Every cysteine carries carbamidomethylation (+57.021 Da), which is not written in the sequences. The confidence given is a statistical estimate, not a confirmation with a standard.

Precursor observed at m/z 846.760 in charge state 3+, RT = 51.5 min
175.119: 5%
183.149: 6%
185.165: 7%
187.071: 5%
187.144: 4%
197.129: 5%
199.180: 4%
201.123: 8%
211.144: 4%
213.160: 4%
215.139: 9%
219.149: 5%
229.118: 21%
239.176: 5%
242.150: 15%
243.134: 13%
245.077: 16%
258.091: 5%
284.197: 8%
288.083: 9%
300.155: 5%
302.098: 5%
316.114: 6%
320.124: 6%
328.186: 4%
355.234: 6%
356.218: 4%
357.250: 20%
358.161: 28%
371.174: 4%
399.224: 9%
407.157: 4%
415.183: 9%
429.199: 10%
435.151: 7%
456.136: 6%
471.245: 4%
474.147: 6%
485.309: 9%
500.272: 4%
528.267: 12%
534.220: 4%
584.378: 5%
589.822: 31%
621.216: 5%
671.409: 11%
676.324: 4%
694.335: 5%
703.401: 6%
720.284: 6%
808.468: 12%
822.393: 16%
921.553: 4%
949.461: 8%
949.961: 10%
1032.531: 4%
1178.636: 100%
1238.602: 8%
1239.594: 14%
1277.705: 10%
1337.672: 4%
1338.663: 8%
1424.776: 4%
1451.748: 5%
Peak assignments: 357.250 y3 +PLK, 485.309 y5 +GA, 584.378 y6 +V, 671.409 y7 +S, 808.468 y8 +H, 921.553 y9 +L, 1178.636 y11 +PC, 589.822 y11++, 1277.705 y12 +V, 1424.776 y13 +F, 949.461 y18++, 284.197 b3 +AVL, 399.224 b4 +D, 528.267 b5 +Q[Deamidated], 500.272 a5, 288.083 int. DGD, 300.155 int. Q[Deamidated]LG, 302.098 int. GED, 320.124 int. GDF, 328.186 int. VLD, 358.161 int. LDQ[Deamidated], 371.174 int. PCL, 415.183 int. DQ[Deamidated]LG, 429.199 int. Q[Deamidated]LGE, 435.151 int. DGDF, 471.245 int. LDQ[Deamidated]L, 694.335 int. PCLHSV, 949.961 y18++ M+1
Potential peptides:
#1 AVLDQ[Deamidated]LGEDGDFVPCLHSVGAPLK, probability 95%
Modified residues: deamidation on Q5
Bonds covered: 13 of 23
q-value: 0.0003
From protein: Phosphoenolpyruvate carboxykinase [GTP] (pckG, A3DJE3)
Organism: Acetivibrio thermocellus
Precursor neutral mass: 2537.258 Da
Order taken from the database: A1-L3, G7-D11, P14-C15, G20-A21, P22-K24

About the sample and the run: The proteins were cleaved with trypsin. Spectra were acquired by HCD fragmentation; the instrument was Q Exactive.